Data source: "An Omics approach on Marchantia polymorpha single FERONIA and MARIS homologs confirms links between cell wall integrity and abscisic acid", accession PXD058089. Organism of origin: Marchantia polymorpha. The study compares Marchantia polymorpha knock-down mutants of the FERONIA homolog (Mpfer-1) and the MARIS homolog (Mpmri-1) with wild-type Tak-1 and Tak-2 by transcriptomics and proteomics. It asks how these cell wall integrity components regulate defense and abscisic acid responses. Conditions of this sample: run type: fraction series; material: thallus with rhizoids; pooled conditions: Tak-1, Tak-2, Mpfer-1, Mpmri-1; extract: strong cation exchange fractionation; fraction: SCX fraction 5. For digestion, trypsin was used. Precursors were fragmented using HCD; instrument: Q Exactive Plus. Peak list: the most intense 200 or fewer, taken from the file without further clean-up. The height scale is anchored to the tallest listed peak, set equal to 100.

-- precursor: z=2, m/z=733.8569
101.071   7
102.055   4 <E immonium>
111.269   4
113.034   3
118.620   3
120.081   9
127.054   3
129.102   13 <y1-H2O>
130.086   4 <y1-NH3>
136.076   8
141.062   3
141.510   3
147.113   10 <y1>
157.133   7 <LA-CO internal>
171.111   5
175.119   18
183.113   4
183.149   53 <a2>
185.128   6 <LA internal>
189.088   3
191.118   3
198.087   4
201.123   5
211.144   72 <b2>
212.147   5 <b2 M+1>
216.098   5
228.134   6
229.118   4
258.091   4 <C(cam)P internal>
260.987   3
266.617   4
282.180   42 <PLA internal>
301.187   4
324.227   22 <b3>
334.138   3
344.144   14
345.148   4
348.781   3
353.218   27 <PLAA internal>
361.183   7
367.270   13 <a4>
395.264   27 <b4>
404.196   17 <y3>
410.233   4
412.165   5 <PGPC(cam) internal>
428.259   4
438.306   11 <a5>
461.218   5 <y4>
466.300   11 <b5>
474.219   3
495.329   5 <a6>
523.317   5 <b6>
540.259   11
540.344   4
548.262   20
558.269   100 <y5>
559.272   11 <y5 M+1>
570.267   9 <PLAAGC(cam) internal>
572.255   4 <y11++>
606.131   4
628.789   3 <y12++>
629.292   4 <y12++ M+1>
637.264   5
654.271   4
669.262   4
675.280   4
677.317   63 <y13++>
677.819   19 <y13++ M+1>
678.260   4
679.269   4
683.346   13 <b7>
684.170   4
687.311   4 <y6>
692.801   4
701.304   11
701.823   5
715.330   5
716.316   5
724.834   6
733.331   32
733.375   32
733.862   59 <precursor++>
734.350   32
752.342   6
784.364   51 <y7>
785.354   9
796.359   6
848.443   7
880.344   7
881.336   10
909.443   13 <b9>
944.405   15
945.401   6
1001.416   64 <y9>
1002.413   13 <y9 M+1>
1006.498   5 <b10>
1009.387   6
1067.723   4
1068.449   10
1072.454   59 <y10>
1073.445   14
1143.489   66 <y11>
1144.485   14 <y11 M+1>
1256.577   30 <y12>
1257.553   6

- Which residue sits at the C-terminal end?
  Residue: lysine (K).

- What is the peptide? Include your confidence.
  {"LPLAAGC(cam)PEPGPC(cam)K": "99%"}

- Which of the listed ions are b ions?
  b2, b3, b4, b5, b6, b7, b9 and b10.

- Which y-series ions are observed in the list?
  y1, y3, y4, y5, y6, y7, y9, y10, y11, y12 and y13.

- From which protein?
  Peptide deformylase (AXG93_3911s1450, A0A176W4A5), residues 320 to 333; the same sequence is also encoded elsewhere (other genes: 1).